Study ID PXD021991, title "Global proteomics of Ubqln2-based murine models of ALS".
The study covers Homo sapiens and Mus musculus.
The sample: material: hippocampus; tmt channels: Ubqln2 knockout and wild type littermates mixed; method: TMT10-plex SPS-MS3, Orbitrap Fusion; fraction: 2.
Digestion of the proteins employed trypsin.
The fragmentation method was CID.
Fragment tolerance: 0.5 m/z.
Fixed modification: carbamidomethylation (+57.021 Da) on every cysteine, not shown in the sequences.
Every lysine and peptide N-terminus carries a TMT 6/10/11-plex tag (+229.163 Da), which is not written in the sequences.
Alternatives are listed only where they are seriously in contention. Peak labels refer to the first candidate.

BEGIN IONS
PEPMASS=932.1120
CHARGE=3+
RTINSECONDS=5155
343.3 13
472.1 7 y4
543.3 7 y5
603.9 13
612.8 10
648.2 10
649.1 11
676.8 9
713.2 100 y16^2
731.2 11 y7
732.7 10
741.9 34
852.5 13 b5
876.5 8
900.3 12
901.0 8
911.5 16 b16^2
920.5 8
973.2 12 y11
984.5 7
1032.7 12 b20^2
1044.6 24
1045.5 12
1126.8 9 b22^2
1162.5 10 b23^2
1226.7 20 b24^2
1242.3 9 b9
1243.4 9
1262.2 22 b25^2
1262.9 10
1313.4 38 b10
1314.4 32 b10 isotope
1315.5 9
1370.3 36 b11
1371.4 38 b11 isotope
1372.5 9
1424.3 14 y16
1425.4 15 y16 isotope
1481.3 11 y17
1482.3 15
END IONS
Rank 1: SM(ox)FLQMGTTAGPPGEAGGGAGMAEAPR (prob. 80%) or SMFLQM(ox)GTTAGPPGEAGGGAGMAEAPR (prob. 10%)